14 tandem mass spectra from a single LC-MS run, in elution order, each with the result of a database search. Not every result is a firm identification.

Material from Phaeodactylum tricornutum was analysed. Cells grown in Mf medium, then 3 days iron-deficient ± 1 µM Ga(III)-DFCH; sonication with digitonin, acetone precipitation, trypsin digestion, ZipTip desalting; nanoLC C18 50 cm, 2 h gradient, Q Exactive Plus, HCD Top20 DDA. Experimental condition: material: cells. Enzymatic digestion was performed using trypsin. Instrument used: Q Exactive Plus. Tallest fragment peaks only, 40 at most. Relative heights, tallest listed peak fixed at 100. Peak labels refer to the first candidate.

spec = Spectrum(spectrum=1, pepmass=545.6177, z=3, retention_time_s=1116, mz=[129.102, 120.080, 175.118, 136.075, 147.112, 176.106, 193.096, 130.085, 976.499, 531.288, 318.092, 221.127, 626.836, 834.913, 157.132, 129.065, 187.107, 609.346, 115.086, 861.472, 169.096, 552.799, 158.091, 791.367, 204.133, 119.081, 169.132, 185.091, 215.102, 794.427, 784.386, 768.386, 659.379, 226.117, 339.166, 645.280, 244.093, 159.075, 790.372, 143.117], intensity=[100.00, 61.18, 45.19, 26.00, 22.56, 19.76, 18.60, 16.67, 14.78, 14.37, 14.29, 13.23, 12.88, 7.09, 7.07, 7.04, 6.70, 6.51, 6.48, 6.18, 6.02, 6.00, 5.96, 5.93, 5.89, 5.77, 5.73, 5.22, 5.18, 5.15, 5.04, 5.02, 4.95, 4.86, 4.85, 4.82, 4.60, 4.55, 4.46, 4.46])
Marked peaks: 175.118 -> y1, 976.499 -> y8, 531.288 -> y4, 318.092 -> internal DSD, 187.107 -> a2, 609.346 -> y10++, 861.472 -> y7, 552.799 -> y9++, 158.091 -> y1-NH3, 215.102 -> b2, 659.379 -> y5
Call: VDSDLKDTTKLNER at M+1 (confident)
Mods: none

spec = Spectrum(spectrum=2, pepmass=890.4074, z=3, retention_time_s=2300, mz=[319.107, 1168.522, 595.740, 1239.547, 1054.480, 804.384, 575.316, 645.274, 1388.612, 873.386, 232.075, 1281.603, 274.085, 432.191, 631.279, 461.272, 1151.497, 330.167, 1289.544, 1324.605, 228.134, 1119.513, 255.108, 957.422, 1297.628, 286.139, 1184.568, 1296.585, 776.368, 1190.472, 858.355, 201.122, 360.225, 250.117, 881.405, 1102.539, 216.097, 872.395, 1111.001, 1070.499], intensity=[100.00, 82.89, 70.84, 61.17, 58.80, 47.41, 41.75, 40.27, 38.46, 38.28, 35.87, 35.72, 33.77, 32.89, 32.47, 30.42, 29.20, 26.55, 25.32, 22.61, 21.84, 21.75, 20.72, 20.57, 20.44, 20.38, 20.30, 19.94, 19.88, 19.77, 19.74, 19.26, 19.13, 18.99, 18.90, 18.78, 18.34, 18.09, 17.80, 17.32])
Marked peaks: 319.107 -> b2, 1168.522 -> y10, 595.740 -> b9++, 1054.480 -> y9, 804.384 -> y7, 575.316 -> y5, 645.274 -> b10++, 1388.612 -> b11, 1281.603 -> y11, 432.191 -> b3, 461.272 -> y4, 1151.497 -> y10-NH3, 1289.544 -> b10, 1324.605 -> b11-CH4SO, 228.134 -> internal NL, 1119.513 -> y19++, 255.108 -> b2-CH4SO, 1190.472 -> b9, 360.225 -> y3, 216.097 -> internal NT, 1111.001 -> y19-NH3++
Call: [Carbamidomethyl]-M[Oxidation]NLEENDRDVVINYSNDNTNVK (likely)

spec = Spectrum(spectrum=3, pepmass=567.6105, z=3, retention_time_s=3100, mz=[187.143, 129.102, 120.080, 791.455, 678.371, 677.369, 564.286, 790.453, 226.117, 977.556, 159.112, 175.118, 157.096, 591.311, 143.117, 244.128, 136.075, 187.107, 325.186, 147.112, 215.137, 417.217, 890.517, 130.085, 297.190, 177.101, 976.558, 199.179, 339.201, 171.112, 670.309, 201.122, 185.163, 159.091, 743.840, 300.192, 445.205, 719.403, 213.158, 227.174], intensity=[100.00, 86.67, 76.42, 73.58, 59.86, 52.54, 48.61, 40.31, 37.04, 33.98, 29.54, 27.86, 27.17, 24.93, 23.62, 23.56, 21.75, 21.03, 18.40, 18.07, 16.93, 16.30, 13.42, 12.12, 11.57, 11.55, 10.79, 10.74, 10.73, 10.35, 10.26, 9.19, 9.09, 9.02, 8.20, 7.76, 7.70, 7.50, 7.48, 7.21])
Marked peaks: 187.143 -> a2, 129.102 -> y1-H2O, 120.080 -> imm(F), 591.311 -> y5, 147.112 -> y1, 215.137 -> b2, 130.085 -> y1-NH3, 670.309 -> y11++, 743.840 -> y12++, 445.205 -> internal PFAE, 719.403 -> y6
Call: TLFGD[Carbamidomethyl]EDFKPFAEK (unlikely) / TLFGDED[Carbamidomethyl]FKPFAEK (unlikely) / TLFGDE[Carbamidomethyl]DFKPFAEK (unlikely)
Localization is not certain.

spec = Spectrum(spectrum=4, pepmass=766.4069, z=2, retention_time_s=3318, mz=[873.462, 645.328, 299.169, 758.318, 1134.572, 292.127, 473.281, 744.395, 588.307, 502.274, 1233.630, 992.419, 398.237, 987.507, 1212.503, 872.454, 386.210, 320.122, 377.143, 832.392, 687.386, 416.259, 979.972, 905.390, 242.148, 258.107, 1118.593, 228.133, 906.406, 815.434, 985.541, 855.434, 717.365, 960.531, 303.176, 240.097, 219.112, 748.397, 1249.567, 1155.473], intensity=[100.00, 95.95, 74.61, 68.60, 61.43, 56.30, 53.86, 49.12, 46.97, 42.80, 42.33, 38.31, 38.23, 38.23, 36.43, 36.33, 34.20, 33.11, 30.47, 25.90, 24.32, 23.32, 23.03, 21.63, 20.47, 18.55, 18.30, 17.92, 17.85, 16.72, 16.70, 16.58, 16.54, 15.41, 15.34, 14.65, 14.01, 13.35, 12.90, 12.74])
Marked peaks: 873.462 -> y9, 299.169 -> b3, 1134.572 -> y11, 1233.630 -> y12, 398.237 -> b4, 987.507 -> y10, 258.107 -> internal DAA
Call: [Carbamidomethyl]-AGLVFNPATSLDAAK (possible)

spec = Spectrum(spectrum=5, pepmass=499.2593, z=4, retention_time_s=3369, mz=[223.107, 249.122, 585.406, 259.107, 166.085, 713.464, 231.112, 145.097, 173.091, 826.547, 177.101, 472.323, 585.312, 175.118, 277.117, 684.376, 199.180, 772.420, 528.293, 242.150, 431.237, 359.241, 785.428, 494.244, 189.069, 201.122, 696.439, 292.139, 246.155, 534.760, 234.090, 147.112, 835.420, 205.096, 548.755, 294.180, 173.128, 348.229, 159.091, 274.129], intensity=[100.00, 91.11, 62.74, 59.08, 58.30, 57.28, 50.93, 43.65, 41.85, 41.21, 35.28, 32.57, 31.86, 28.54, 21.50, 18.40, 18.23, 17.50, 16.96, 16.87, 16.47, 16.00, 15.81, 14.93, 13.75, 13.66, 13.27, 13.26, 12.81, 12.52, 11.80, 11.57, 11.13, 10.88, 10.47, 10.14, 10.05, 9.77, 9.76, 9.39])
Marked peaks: 585.312 -> y5, 684.376 -> y6, 528.293 -> y4, 431.237 -> y3, 785.428 -> y7, 234.090 -> a2, 147.112 -> y1, 548.755 -> b9++, 294.180 -> y2
Call: C[Carbamidomethyl]TADLVH[Carbamidomethyl]EIITVGPHFK (unlikely) / [Carbamidomethyl]-C[Carbamidomethyl]TADLVHEIITVGPHFK (unlikely) / C[Carbamidomethyl]TADLVHE[Carbamidomethyl]IITVGPHFK (unlikely) / C[Carbamidomethyl]TAD[Carbamidomethyl]LVHEIITVGPHFK (unlikely)
Localization is not certain.

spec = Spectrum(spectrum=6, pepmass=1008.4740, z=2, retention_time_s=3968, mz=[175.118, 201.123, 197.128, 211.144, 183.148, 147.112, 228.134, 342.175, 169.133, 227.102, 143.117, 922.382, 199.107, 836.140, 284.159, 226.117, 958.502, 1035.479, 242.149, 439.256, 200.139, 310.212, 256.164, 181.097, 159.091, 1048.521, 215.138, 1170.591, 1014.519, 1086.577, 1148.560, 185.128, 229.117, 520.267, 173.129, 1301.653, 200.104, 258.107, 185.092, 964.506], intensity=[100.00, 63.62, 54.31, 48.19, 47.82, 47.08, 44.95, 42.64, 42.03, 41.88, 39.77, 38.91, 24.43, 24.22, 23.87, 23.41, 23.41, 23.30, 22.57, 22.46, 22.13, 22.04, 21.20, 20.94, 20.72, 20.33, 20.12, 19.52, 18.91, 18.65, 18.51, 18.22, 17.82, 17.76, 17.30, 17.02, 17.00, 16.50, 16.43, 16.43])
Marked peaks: 175.118 -> y1, 922.382 -> y9, 1035.479 -> y10, 1148.560 -> y11
Call: TC[Carbamidomethyl]LLSEYLLSAGSDQDSR at M+1 (possible)

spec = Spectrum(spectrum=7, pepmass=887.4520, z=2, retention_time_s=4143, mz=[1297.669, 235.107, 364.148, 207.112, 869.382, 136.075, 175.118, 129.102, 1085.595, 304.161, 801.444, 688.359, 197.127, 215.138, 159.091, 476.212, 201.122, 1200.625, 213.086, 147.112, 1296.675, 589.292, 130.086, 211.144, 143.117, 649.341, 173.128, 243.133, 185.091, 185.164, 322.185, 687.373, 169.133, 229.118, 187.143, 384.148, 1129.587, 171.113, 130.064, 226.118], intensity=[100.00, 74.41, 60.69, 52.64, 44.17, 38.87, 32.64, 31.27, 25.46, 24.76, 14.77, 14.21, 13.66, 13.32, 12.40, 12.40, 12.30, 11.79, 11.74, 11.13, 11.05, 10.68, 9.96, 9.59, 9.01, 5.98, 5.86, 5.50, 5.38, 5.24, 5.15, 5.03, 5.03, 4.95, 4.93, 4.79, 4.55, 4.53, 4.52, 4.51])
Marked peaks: 1297.669 -> y12, 235.107 -> b2, 364.148 -> b3, 207.112 -> a2, 175.118 -> y1, 1085.595 -> y10, 304.161 -> y2, 801.444 -> y7, 688.359 -> y6, 215.138 -> internal EL-CO, 476.212 -> y4, 1200.625 -> y11, 213.086 -> internal PD, 589.292 -> y5, 211.144 -> internal LP, 143.117 -> internal IG-CO, 649.341 -> y12++, 243.133 -> internal EL, 185.091 -> internal PD-CO, 384.148 -> internal PDGN, 171.113 -> internal IG
Call: SFELPDGNIIVIGN[Deamidated]ER (confident)
Mods: deamidation on N14

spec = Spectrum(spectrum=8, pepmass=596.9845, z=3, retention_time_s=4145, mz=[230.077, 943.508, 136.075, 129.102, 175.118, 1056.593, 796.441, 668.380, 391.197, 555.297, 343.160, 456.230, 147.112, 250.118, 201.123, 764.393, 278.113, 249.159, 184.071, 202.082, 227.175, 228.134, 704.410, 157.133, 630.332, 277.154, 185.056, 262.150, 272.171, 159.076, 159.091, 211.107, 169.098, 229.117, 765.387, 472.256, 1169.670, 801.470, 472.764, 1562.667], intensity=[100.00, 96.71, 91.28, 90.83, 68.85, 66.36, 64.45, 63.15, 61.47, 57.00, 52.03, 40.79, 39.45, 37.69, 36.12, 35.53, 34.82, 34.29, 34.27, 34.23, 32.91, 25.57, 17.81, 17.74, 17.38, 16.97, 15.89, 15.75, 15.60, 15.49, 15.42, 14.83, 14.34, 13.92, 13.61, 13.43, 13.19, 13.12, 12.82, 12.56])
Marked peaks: 230.077 -> b2, 943.508 -> y7, 136.075 -> imm(Y), 175.118 -> y1, 1056.593 -> y8, 796.441 -> y6, 668.380 -> y5, 391.197 -> internal INY, 555.297 -> y4, 343.160 -> b3, 456.230 -> y3, 250.118 -> internal NY-CO, 201.123 -> internal DI-CO, 764.393 -> b12++, 278.113 -> internal NY, 249.159 -> internal YL-CO, 202.082 -> a2, 227.175 -> internal LL, 228.134 -> internal IN, 277.154 -> internal YL, 262.150 -> y2, 229.117 -> internal DI, 472.256 -> y7++, 1169.670 -> y9
Call: NDINYLLFQIVH[Carbamidomethyl]SR (probable)
Mods: carbamidomethylation on H12

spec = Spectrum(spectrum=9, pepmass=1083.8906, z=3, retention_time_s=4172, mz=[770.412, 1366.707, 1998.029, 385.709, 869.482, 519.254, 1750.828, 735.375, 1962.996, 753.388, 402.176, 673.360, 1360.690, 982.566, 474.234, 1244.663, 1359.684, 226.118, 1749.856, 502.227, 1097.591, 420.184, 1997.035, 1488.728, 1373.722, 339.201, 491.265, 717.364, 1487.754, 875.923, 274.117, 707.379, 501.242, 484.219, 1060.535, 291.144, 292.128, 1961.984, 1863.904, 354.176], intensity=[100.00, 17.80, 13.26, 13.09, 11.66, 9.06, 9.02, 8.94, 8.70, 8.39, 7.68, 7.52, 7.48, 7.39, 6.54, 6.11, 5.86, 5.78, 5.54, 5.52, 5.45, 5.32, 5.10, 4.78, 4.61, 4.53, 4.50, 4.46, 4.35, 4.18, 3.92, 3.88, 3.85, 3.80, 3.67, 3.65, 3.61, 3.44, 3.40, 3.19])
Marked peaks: 770.412 -> y8, 385.709 -> y8++, 869.482 -> y9, 519.254 -> b5, 753.388 -> y8-NH3, 402.176 -> b4-H2O, 673.360 -> y7, 1360.690 -> y13 iso1, 982.566 -> y10, 1244.663 -> y12, 1359.684 -> y13, 226.118 -> internal PQ, 502.227 -> b5-NH3, 1097.591 -> y11, 420.184 -> b4, 1997.035 -> y19, 339.201 -> internal PQL, 1487.754 -> b29++, 274.117 -> b3-H2O, 501.242 -> b5-H2O, 292.128 -> b3
Call: GFSQVPQLTASHPIDVNVDFDLVPPAATGTR (possible)

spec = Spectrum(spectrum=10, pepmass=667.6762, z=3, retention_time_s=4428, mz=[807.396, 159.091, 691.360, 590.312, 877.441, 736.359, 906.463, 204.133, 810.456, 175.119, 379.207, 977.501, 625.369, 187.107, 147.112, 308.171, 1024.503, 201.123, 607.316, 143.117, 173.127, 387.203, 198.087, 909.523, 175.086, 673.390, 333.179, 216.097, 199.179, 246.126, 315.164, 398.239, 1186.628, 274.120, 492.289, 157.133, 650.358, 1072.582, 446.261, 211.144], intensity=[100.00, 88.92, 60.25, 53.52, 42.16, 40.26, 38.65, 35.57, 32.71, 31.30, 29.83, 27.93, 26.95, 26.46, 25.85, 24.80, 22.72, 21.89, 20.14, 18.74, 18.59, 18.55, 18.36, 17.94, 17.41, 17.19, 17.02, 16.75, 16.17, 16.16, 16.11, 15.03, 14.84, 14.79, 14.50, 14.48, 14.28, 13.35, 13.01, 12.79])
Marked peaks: 807.396 -> b8, 159.091 -> imm(W), 691.360 -> y7, 590.312 -> y6, 877.441 -> y8, 736.359 -> b7, 906.463 -> b9, 204.133 -> y2, 379.207 -> b4, 977.501 -> b10, 187.107 -> y2-NH3, 147.112 -> y1, 308.171 -> b3, 1024.503 -> y9, 201.123 -> internal SL, 607.316 -> b6, 143.117 -> a2, 173.127 -> internal SL-CO, 333.179 -> y3, 315.164 -> y3-H2O, 492.289 -> b5, 446.261 -> y4
Call: AVHALDEAVAFWTGSLEGK (confident)
Mods: none

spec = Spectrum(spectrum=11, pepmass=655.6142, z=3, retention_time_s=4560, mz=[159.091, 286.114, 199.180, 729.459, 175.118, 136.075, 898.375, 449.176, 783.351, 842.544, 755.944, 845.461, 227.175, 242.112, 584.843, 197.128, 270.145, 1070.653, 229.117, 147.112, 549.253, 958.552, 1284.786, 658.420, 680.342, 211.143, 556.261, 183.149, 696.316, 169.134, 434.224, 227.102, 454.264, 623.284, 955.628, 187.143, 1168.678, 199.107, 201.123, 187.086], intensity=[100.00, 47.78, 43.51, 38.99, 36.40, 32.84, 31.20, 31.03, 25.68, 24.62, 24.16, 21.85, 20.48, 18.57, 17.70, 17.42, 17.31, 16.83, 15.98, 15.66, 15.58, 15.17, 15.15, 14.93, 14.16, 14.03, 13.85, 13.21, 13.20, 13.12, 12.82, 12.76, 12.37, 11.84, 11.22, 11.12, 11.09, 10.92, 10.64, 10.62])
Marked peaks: 159.091 -> imm(W), 286.114 -> b2, 136.075 -> imm(Y), 898.375 -> y8, 449.176 -> b3, 783.351 -> y7, 147.112 -> y1, 549.253 -> y5, 696.316 -> y6, 434.224 -> y4
Call: [Carbamidomethyl]-NNYIDFGWDSFDDATK (likely)

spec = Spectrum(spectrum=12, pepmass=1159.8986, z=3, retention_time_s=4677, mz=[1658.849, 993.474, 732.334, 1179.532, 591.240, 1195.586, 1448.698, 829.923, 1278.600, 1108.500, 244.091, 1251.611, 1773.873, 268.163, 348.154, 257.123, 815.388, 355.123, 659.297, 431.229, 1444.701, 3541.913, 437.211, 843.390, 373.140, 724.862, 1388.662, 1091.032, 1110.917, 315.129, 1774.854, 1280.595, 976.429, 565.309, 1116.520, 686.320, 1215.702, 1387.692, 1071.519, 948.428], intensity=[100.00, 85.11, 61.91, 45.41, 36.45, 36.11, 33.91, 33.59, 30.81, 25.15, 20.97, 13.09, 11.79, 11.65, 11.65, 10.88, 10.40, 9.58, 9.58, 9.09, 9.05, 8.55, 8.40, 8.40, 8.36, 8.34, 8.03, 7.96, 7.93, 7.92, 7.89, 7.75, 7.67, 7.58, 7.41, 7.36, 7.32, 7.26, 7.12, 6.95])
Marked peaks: 1658.849 -> y15, 993.474 -> y8, 732.334 -> internal PLGYWD, 1179.532 -> y10, 591.240 -> b5, 1195.586 -> y21++, 1448.698 -> y13, 829.923 -> y15++, 1278.600 -> y11, 1108.500 -> y9, 244.091 -> internal EN, 1773.873 -> y16, 268.163 -> internal PLG, 348.154 -> b3, 257.123 -> internal QQ, 431.229 -> internal PLGY, 437.211 -> y3, 724.862 -> y13++, 976.429 -> y8-NH3, 565.309 -> y4, 686.320 -> b6-H2O, 1387.692 -> y25++
Call: AFENEIGAQQPLGYWDPLGLVADGNQEKFDR (probable)
Mods: none

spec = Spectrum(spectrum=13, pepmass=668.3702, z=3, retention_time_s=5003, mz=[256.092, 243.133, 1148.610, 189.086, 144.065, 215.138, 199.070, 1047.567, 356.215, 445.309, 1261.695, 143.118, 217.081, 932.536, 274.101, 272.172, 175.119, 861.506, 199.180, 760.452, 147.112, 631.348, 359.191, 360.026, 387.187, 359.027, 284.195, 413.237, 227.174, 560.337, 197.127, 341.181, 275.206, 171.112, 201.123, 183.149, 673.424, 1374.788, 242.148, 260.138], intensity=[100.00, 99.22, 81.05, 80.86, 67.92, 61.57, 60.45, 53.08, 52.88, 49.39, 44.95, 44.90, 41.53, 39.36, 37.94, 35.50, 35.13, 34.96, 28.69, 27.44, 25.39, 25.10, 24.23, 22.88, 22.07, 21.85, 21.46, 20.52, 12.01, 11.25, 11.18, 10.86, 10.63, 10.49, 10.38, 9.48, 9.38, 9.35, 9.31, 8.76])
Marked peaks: none made
Call: not identified

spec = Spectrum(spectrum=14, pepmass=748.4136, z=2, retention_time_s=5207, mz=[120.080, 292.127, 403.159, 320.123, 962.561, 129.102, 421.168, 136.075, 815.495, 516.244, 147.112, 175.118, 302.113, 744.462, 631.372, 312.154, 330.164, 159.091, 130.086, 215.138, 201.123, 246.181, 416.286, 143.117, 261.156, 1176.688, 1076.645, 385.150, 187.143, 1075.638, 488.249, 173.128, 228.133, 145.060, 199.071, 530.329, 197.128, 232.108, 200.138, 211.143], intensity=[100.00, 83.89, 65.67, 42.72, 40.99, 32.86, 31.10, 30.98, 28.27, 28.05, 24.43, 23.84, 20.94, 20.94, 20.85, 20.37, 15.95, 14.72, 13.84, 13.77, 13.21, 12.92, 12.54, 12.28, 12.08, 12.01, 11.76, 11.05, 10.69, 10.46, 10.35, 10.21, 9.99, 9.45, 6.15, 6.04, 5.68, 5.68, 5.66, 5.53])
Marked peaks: 120.080 -> imm(F), 292.127 -> a2, 403.159 -> b3-H2O, 320.123 -> b2, 962.561 -> y9, 129.102 -> y1-H2O, 421.168 -> b3, 815.495 -> y8, 516.244 -> b4-H2O, 147.112 -> y1, 302.113 -> b2-H2O, 744.462 -> y7, 631.372 -> y6, 130.086 -> y1-NH3, 215.138 -> internal TL, 246.181 -> y2, 416.286 -> y4, 1176.688 -> y11, 1076.645 -> y10 iso1, 187.143 -> internal TL-CO, 1075.638 -> y10, 145.060 -> a1, 530.329 -> y5, 197.128 -> internal TL-H2O
Call: [Carbamidomethyl]-DFTLFALTNGIVK (possible) / D[Carbamidomethyl]FTLFALTNGIVK (unlikely)
Localization is not certain.